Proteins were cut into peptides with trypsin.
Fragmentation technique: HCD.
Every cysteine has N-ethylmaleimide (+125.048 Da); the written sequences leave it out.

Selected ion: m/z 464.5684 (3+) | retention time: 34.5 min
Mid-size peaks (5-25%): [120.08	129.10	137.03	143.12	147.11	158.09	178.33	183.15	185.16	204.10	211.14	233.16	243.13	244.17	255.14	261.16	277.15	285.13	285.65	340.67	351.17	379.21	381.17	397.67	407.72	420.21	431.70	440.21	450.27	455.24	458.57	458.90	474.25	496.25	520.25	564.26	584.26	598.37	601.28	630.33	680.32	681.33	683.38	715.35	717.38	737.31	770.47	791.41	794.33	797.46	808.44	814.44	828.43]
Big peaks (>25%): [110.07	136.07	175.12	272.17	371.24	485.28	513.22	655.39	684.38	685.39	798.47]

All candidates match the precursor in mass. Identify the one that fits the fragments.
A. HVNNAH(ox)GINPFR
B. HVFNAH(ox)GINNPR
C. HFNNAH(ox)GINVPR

It's C: HFNNAH(ox)GINVPR.

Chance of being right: 90%
Explained peaks: y(4) at 485.28, immonium H at 110.07, y(2) at 272.17, b(4) at 513.22, y(6) at 655.39, y(1) at 175.12, y(3) at 371.24, b(7) at 794.33, b(5) at 584.26, b(7)^2 at 397.67, y(2)-NH3 at 255.14, immonium F at 120.08, b(6) at 737.31, y(7)-NH3 at 791.41, b(2) at 285.13, precursor-H2O^3 at 458.57, y(7) at 808.44, b(3)-H2O at 381.17, precursor-NH3^3 at 458.90, y(5) at 598.37, y(1)-NH3 at 158.09